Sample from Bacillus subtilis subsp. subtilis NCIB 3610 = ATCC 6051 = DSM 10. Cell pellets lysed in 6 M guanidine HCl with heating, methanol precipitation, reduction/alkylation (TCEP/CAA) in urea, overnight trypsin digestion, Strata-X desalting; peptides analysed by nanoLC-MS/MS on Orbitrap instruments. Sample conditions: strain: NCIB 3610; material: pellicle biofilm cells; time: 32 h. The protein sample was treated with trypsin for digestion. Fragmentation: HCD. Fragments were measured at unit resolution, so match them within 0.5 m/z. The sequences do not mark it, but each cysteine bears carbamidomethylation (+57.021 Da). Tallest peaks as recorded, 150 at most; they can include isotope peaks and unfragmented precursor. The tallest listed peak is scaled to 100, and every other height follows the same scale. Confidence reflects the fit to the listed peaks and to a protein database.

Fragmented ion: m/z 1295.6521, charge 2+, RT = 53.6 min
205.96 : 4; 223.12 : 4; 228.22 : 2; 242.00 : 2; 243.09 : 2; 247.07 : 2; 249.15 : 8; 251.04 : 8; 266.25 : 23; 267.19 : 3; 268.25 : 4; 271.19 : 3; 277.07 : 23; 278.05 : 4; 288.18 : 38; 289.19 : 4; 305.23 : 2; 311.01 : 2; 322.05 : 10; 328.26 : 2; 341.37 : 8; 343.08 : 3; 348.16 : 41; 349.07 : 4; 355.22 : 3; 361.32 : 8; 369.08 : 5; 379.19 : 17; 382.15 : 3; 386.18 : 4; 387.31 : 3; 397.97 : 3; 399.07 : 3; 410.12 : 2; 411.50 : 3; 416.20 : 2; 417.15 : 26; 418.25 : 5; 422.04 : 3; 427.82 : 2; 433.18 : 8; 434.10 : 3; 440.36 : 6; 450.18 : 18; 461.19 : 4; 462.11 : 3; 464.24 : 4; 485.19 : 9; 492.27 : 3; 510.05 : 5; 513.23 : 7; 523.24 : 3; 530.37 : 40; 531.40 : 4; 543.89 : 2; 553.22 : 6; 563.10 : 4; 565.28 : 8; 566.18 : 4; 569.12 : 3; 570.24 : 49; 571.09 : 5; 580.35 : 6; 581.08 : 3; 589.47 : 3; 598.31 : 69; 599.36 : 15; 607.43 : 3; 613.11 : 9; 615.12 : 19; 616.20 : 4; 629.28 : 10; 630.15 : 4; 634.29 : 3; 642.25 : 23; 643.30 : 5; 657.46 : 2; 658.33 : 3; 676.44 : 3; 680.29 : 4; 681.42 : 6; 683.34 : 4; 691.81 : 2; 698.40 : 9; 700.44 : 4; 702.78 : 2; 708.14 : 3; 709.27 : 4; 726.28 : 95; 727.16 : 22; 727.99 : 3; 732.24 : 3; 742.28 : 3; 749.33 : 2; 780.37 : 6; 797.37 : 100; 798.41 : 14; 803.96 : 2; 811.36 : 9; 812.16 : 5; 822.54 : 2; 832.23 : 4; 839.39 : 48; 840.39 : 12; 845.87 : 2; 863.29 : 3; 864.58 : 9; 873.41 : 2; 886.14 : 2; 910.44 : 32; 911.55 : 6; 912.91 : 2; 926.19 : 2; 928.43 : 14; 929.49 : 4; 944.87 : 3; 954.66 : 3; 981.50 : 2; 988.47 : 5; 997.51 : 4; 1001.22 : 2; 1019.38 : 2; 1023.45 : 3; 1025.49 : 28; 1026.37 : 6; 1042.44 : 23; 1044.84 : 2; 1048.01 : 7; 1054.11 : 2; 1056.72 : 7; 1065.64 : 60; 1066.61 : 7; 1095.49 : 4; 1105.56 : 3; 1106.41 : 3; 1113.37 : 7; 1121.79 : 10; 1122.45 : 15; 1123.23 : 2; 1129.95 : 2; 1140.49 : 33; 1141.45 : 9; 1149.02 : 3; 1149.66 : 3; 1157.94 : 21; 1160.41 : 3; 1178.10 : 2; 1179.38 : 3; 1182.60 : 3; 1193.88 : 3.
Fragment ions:
249.15 a2+
277.07 b2+
288.18 y2+
348.16 b3+
417.15 y3+
418.25 y3+ isotope
433.18 a4+
461.19 b4+
513.23 y4-NH3+
530.37 y4+
531.40 y4+ isotope
570.24 a5+
598.31 b5+
599.36 b5+ isotope
629.28 y5+
630.15 y5+ isotope
683.34 y6-NH3+
698.40 a6+
700.44 y6+
709.27 b6-NH3+
726.28 b6+
727.16 b6+ isotope
780.37 y7-NH3+
797.37 y7+
798.41 y7+ isotope
811.36 a7+
839.39 b7+
840.39 b7+ isotope
910.44 b8+
911.55 b8+ isotope
928.43 y8+
929.49 y8+ isotope
997.51 a9+
1025.49 b9+
1026.37 b9+ isotope
1042.44 y9+
1065.64 y19++
1122.45 b10-H2O+
1140.49 b10+
1141.45 b10+ isotope
Best candidate: LYALHQLADDSTGYNMPAVLELR (99%)
Modifications: none
Formula: C115H180N30O36S
Cleavages seen: 17 of 22
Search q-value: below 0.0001
Protein match: Plipastatin synthase subunit B (ppsB, P39846)
Residues: 1065-1087
Taxon: Bacillus subtilis
Order taken from the database: L1-Y2, S11-Y14, L22-R23